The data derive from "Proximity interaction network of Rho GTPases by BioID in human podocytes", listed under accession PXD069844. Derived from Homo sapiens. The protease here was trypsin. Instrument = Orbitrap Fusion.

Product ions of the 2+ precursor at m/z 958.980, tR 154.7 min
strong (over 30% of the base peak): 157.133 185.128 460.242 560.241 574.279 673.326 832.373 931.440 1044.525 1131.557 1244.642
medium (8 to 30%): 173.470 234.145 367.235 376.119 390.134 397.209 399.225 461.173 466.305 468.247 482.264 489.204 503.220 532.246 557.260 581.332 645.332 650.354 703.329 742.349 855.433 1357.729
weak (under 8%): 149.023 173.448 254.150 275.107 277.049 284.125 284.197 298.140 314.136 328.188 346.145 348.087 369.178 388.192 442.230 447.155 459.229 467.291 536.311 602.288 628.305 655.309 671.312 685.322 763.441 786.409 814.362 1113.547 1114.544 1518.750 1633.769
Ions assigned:
* 234.145 = y2
* 460.242 = y4
* 703.329 = y6
* 832.373 = y7
* 931.440 = y8
* 1044.525 = y9
* 1131.557 = y10
* 1244.642 = y11
* 1357.729 = y12
* 1518.750 = y13
* 1633.769 = y14
* 185.128 = b2
* 284.197 = b3
* 399.225 = b4
* 560.241 = b5
* 673.326 = b6
* 786.409 = b7
* 442.230 = y4-H2O
* 557.260 = y5-NH3
* 685.322 = y6-H2O
* 814.362 = y7-H2O
* 1113.547 = y10-H2O
* 655.309 = b6-H2O
* 855.433 = b8-H2O
* 157.133 = a2
* 532.246 = a5
* 645.332 = a6
* 275.107 = internal C[Carboxymethyl]I
* 277.049 = internal DC[Carboxymethyl]
* 314.136 = internal PES
* 328.188 = internal IVD
* 376.119 = internal VDC[Carboxymethyl]
* 388.192 = internal C[Carboxymethyl]II
* 390.134 = internal DC[Carboxymethyl]I
* 489.204 = internal IVDC[Carboxymethyl]
* 503.220 = internal DC[Carboxymethyl]II
* 1114.544 = y10-H2O isotope
Peptide matches: {"AIVDC[Carboxymethyl]IISIVEENPESK": 0.99}
Modified residues: carboxymethylation on C5 | Backbone bonds with an ion: 12 of 16 | Protein's organism: Homo sapiens | Observed mass: 1915.945 Da